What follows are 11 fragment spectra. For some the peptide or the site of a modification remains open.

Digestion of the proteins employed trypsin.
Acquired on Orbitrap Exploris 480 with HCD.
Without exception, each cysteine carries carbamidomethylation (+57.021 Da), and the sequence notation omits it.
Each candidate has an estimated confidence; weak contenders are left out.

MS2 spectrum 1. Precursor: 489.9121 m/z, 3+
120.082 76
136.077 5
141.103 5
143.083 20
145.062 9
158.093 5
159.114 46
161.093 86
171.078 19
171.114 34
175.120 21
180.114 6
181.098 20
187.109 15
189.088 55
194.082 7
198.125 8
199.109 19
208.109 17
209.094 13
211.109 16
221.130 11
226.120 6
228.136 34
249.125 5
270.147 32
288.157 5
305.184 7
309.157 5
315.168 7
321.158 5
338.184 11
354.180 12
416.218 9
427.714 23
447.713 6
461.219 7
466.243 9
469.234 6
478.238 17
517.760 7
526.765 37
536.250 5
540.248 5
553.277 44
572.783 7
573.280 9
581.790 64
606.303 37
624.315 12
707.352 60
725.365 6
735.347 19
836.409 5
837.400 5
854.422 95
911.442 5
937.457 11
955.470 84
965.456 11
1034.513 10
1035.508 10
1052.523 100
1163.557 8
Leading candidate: unidentified

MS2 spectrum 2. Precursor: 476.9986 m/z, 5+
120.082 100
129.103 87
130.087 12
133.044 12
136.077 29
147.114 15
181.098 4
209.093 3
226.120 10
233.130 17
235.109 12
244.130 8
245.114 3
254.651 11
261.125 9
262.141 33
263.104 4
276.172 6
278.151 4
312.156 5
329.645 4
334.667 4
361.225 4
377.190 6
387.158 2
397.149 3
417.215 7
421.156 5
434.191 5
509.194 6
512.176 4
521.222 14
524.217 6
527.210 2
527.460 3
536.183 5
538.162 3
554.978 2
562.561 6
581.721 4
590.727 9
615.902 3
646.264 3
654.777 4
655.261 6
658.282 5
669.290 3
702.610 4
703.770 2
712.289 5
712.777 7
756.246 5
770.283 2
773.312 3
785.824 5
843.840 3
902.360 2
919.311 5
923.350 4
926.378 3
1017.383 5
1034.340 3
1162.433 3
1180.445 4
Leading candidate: FKPYCN(deam)FDKYDEDHSGDDK
Confidence in the match: almost certain
Elemental formula: C104H141N25O38S
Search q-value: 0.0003
Order not shown by the fragments: F1-K2, P3-Y4, G16-D17
Peak labels: imm. F 120.082, y1-H2O 129.103, y1-NH3 130.087, imm. C(cam) 133.044, imm. Y 136.077, y1 147.114, internal-PY-CO 233.130, internal-N(deam)F-CO 235.109, y2-H2O 244.130, y2-NH3 245.114, internal-PY 261.125, y2 262.141, internal-N(deam)F 263.104, b2 276.172, y6 2+ 329.645, y7 2+ 387.158, internal-DHSG 397.149, internal-PYC 421.156, y4 434.191, y9 2+ 509.194, y5 521.222, y13 3+ 524.217, internal-PYCN(deam) 536.183, internal-CN(deam)FD 538.162, y14 3+ 562.561, y10-H2O 2+ 581.721, y10 2+ 590.727, y15 3+ 615.902, y11-NH3 2+ 646.264, y11 2+ 654.777, y6 658.282, y17 3+ 702.610, y12-NH3 2+ 703.770, y12 2+ 712.289, y7 773.312, y13 2+ 785.824, y8 902.360, y15 2+ 923.350, y9 1017.383, y10-H2O 1162.433, y10 1180.445

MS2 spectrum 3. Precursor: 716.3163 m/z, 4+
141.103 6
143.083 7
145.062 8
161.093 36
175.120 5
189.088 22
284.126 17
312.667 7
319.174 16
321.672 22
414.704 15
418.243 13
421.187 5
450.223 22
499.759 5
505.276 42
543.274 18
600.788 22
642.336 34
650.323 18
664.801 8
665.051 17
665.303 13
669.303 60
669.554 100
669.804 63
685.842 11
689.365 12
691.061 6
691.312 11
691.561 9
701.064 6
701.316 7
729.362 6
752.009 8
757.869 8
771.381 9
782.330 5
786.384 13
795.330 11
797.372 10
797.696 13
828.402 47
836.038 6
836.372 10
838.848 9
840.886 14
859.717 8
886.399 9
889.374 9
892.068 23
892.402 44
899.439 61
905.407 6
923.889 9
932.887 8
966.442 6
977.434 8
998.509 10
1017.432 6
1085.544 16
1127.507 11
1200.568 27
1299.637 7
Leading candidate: TSPADHGGSVGSESGGSAVDSVAGEHSVSGR and a sodium ion in place of a proton (+21.982 Da), position not fixed by the fragments
Confidence in the match: highly likely
Peak labels: internal-GS 145.062, a2 161.093, y1 175.120, b2 189.088, internal-PAD 284.126, y6-H2O 2+ 312.667, y3 319.174, y6 2+ 321.672, y8 2+ 414.704, y4 418.243, internal-PADH 421.187, y9 2+ 450.223, y10 2+ 499.759, y5 505.276, y11 2+ 543.274, y12 2+ 600.788, y6 642.336, y13 2+ 650.323, y29 4+ 669.303, y29 4+ isotope 669.554, y29 4+ 2nd isotope 669.804, y14 2+ 685.842, y30 4+ 691.061, y30 4+ isotope 691.312, y30 4+ 2nd isotope 691.561, y15 2+ 729.362, y25 3+ 752.009, y16 2+ 757.869, y7 771.381, b18 2+ 782.330, y17 2+ 786.384, y26 3+ 797.696, y8 828.402, y27 3+ 836.038, y27 3+ isotope 836.372, y28 3+ 859.717, b20 2+ 889.374, y29 3+ 892.068, y29 3+ isotope 892.402, y9 899.439, y19 2+ 905.407, b21-H2O 2+ 923.889, b21 2+ 932.887, b11 966.442, y21 2+ 977.434, y10 998.509, y11 1085.544, y25 2+ 1127.507, y12 1200.568, y13 1299.637

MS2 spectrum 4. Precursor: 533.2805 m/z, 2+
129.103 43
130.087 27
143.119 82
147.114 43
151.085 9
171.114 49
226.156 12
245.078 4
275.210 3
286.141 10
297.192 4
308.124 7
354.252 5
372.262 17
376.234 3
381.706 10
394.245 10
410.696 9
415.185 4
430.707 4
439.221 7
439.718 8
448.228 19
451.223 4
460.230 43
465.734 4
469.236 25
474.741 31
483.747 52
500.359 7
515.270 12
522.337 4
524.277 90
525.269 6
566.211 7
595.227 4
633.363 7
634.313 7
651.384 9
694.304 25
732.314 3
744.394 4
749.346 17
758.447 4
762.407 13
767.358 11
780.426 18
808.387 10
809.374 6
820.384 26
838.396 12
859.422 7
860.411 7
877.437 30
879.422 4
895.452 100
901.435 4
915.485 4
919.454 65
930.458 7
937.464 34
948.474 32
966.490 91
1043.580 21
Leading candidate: VADEEKPKK, carrying a sodium ion in place of a proton (+21.982 Da) at an undetermined site
Confidence in the match: highly likely
Peak labels: y1-H2O 129.103, y1-NH3 130.087, a2 143.119, y1 147.114, b2 171.114, internal-KP 226.156, internal-DE 245.078, y2 275.210, b3 286.141, y3-H2O 354.252, y3 372.262, y6-H2O 2+ 381.706, b4 415.185, y7-H2O 2+ 439.221, y7-NH3 2+ 439.718, y7 2+ 448.228, b8-H2O 2+ 451.223, b8 2+ 460.230, y8-H2O 2+ 474.741, y8 2+ 483.747, y4 500.359, precursor-H2O 2+ 524.277, b5 566.211, y5 651.384, b6 694.304, y6-H2O 762.407, y6 780.426, y7-H2O 877.437, y7 895.452, b8-H2O 901.435, b8 919.454, y8-H2O 948.474, y8 966.490

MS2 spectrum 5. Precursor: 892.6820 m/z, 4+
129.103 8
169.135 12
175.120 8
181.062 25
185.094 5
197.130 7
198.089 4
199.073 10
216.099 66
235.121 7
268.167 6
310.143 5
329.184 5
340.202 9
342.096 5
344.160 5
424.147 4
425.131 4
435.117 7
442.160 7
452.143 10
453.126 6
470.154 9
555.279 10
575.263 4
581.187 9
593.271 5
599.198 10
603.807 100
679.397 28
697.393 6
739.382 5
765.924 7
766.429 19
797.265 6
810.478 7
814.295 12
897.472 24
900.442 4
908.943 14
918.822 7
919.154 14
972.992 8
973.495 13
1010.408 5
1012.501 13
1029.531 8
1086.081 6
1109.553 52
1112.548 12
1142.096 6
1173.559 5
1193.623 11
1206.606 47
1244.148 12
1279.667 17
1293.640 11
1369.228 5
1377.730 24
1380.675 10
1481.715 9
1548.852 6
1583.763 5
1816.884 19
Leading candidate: SQQN(-nh3)DEEPVATSQLLKPHTTSSPPDMSPFFLR
Confidence in the match: more likely than not
Peak labels: internal-PV-CO 169.135, y1 175.120, internal-SP 185.094, internal-PV 197.130, b2-H2O 198.089, b2-NH3 199.073, b2 216.099, internal-PH 235.121, internal-PVA 268.167, internal-PPD 310.143, internal-SQL 329.184, y5 2+ 340.202, internal-N(-nh3)DE 342.096, b3 344.160, b4-NH3 424.147, internal-QN(-nh3)DE 470.154, y9 2+ 555.279, y10 2+ 603.807, y5 679.397, y6 766.429, b7-NH3 797.265, b7 814.295, y7 897.472, y16 2+ 908.943, y25 3+ 918.822, y25 3+ isotope 919.154, y17 2+ 972.992, y17 2+ isotope 973.495, b9 1010.408, y8 1012.501, y18 2+ 1029.531, y19 2+ 1086.081, y9 1109.553, y21 2+ 1193.623, y10 1206.606, y22 2+ 1244.148, y23 2+ 1279.667, y11 1293.640, y25 2+ 1377.730, y12 1380.675, y13 1481.715, y16 1816.884

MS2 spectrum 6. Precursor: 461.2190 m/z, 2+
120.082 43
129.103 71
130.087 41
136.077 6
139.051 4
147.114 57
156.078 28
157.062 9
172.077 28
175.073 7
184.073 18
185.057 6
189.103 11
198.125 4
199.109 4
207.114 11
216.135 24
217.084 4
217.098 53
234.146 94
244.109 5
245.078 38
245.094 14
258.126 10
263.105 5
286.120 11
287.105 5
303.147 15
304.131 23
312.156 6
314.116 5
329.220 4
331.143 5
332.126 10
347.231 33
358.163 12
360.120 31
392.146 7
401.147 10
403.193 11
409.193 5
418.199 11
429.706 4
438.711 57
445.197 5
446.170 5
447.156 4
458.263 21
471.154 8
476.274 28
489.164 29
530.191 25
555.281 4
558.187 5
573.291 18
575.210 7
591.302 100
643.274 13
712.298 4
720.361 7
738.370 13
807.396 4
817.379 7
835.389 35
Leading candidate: NS(-h2o)FDELSK
Confidence in the match: more likely than not
Other possibilities: NSFD(-h2o)ELSK - less likely
Peak labels, assuming the first: imm. F 120.082, y1-H2O 129.103, y1-NH3 130.087, y1 147.114, a2 156.078, b2 184.073, internal-S(-h2o)F-CO 189.103, y2-H2O 216.135, internal-DE-CO 217.084, internal-S(-h2o)F 217.098, y2 234.146, internal-DE 245.078, internal-FD 263.105, a3 303.147, b3-NH3 314.116, y3-H2O 329.220, b3 331.143, internal-S(-h2o)FD 332.126, y3 347.231, internal-DEL 358.163, internal-FDE 392.146, internal-DELS 445.197, b4 446.170, y4-H2O 458.263, y4 476.274, b5-NH3 558.187, y5-H2O 573.291, b5 575.210, y5 591.302, y6-H2O 720.361, y6 738.370, y7 807.396

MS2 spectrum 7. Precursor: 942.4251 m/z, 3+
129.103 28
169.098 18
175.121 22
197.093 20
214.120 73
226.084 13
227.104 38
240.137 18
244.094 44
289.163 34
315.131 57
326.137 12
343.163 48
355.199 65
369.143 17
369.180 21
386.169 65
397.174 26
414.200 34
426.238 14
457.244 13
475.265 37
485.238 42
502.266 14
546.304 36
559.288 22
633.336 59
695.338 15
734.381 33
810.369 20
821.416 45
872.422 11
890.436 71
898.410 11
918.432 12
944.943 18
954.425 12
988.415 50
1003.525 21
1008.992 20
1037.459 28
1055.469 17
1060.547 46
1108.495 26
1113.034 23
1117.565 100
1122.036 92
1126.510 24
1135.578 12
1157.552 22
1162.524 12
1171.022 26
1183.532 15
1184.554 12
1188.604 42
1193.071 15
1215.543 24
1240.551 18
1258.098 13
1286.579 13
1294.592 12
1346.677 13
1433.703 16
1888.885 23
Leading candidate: VNEAAPEKPQDDSGTAGGIS(ph)STSASVNR
Confidence in the match: highly likely
Elemental formula: C110H182N35O50P
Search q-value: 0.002
Order not shown by the fragments: V1-N2, P6-D12, S13-T15, G17-I19, S25-V26
Peak labels: internal-AP 169.098, y1 175.121, b2-NH3 197.093, b2 214.120, internal-NE-H2O 226.084, internal-PE 227.104, internal-AAP 240.137, internal-NE 244.094, y2 289.163, internal-NEA 315.131, b3-NH3 326.137, b3 343.163, internal-PEK 355.199, internal-EAAP 369.180, internal-NEAA 386.169, b4-NH3 397.174, b4 414.200, internal-APEK 426.238, a5 457.244, y4 475.265, b5 485.238, y10-H3PO4 2+ 502.266, y5 546.304, y12-H3PO4 2+ 559.288, y6 633.336, internal-PEKPQD 695.338, y7 734.381, y8 821.416, y9-H3PO4 890.436, y20-H3PO4 2+ 944.943, y9 988.415, y10-H3PO4 1003.525, y21-H3PO4 2+ 1008.992, y11-H3PO4 1060.547, y12-H3PO4 1117.565, y23-H3PO4 2+ 1122.036, y24-H3PO4 2+ 1157.552, y23 2+ 1171.022, y13-H3PO4 1188.604, y25-H3PO4 2+ 1193.071, y12 1215.543, y13 1286.579, b12 1294.592, y15-H3PO4 1346.677, y16-H3PO4 1433.703, y20-H3PO4 1888.885

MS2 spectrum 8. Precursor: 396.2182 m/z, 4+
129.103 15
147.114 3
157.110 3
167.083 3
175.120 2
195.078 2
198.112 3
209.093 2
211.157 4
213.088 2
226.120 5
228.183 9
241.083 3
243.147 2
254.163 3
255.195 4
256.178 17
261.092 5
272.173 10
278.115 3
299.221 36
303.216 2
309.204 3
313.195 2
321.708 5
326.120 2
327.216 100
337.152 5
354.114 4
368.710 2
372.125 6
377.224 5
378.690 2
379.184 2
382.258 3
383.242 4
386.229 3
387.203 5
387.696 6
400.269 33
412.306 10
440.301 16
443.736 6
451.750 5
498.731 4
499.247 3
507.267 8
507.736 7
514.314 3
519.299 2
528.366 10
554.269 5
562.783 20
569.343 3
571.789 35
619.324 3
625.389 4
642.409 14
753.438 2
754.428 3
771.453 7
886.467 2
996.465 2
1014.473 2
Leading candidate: RVALEE(-h2o)MENKPRK
Confidence in the match: highly likely
Elemental formula: C67H116N22O20S
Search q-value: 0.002
Order not shown by the fragments: R1-V2
Peak labels: y1-H2O 129.103, y1 147.114, internal-EE(-h2o)-CO 213.088, a2 228.183, internal-EE(-h2o) 241.083, internal-NK 243.147, internal-PR 254.163, b2 256.178, internal-ME 261.092, a3 299.221, y2 303.216, b3-H2O 309.204, y5-NH3 2+ 313.195, y5 2+ 321.708, b3 327.216, internal-EE(-h2o)M-H2O 354.114, internal-EE(-h2o)M 372.125, y6-H2O 2+ 377.224, y3-H2O 382.258, y3-NH3 383.242, y6 2+ 386.229, y3 400.269, a4 412.306, b4 440.301, y7 2+ 451.750, y8 2+ 507.267, y4 528.366, y9-H2O 2+ 562.783, b5 569.343, y9 2+ 571.789, y10-H2O 2+ 619.324, y5 642.409, y6-H2O 753.438, y6-NH3 754.428, y6 771.453

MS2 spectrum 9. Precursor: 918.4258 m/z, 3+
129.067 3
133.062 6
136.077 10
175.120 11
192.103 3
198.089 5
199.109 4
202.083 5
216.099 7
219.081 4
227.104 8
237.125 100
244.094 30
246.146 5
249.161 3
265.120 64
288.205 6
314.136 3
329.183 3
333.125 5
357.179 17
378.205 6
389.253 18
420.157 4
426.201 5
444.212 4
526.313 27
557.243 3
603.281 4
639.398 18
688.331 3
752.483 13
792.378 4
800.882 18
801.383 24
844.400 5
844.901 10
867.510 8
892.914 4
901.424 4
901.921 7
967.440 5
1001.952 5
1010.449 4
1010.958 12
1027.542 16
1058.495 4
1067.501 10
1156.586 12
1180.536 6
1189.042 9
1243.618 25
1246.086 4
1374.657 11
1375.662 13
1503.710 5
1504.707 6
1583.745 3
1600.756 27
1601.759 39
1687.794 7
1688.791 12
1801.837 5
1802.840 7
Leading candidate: TYINQLSMN(deam)SPEMSECDILHTLR
Confidence in the match: highly likely
Elemental formula: C115H185N31O41S3
Order not shown by the fragments: T1-Y2, N4-Q5
Peak labels: imm. Y 136.077, y1 175.120, internal-PE-CO 199.109, internal-SM 219.081, internal-PE 227.104, a2 237.125, b2 265.120, y2 288.205, internal-SPE 314.136, internal-QLS 329.183, b3 378.205, y3 389.253, y4 526.313, b5-NH3 603.281, y5 639.398, y6 752.483, y13 2+ 800.882, y13 2+ isotope 801.383, y14 2+ 844.400, y14 2+ isotope 844.901, y7 867.510, y15-H2O 2+ 892.914, y15 2+ 901.921, y16 2+ 967.440, y17-H2O 2+ 1001.952, y17 2+ 1010.958, y8 1027.542, y18-H2O 2+ 1058.495, y18 2+ 1067.501, y9 1156.586, y10 1243.618, y11 1374.657, y11 isotope 1375.662, y12 1503.710, y12 isotope 1504.707, y13 1600.756, y13 isotope 1601.759, y14 1687.794, y14 isotope 1688.791

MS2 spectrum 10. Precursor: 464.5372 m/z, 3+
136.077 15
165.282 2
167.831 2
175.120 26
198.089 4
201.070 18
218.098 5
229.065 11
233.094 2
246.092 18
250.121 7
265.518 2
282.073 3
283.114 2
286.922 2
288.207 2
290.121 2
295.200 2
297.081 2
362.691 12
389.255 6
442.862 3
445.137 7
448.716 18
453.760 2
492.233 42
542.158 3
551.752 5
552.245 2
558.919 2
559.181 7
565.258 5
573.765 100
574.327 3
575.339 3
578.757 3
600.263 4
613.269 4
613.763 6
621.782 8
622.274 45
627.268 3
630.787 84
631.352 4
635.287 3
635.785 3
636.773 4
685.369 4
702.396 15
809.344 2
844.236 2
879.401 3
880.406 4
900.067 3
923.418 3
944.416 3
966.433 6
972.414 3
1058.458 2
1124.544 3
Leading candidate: MNYSGDQGQTIR, carrying a sodium ion in place of a proton (+21.982 Da) at an undetermined site
Confidence in the match: highly likely
Peak labels: imm. Y 136.077, y1 175.120, a2 218.098, b2-NH3 229.065, b2 246.092, internal-SGD(na) 282.073, y2 288.207, y3 389.255, internal-YSGD(na) 445.137, y8 2+ 448.716, y9 2+ 492.233, y10-NH3 2+ 565.258, y10 2+ 573.765, y11-H2O 2+ 621.782, y11-NH3 2+ 622.274, y11 2+ 630.787, y6-NH3 685.369, y6 702.396, y8-NH3 879.401, y8-NH3 isotope 880.406, y9-NH3 966.433

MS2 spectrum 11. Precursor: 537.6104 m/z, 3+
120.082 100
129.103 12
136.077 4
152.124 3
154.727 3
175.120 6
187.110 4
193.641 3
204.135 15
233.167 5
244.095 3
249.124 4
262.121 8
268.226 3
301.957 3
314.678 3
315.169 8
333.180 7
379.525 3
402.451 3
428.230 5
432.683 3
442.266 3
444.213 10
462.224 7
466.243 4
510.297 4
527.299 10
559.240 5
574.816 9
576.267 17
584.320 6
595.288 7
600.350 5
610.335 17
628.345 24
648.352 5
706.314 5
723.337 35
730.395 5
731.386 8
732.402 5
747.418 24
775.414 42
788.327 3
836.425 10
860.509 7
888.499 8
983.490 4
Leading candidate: (carb)-IRDVTFLFNEEGK
Confidence in the match: highly likely
Elemental formula: C72H111N19O23
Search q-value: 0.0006
Order not shown by the fragments: I1-D3, G12-K13
Peak labels: imm. F 120.082, a1 129.103, y2-NH3 187.110, y2 204.135, internal-NE 244.095, internal-TF 249.124, internal-FN 262.121, b5 2+ 314.678, y3-H2O 315.169, y3 333.180, b3 428.230, y4-H2O 444.213, y4 462.224, b4 527.299, y5-NH3 559.240, y5 576.267, a5 600.350, b5-H2O 610.335, b5 628.345, y6-NH3 706.314, y6 723.337, a6 747.418, b6 775.414, y7 836.425, a7 860.509, b7 888.499, y8 983.490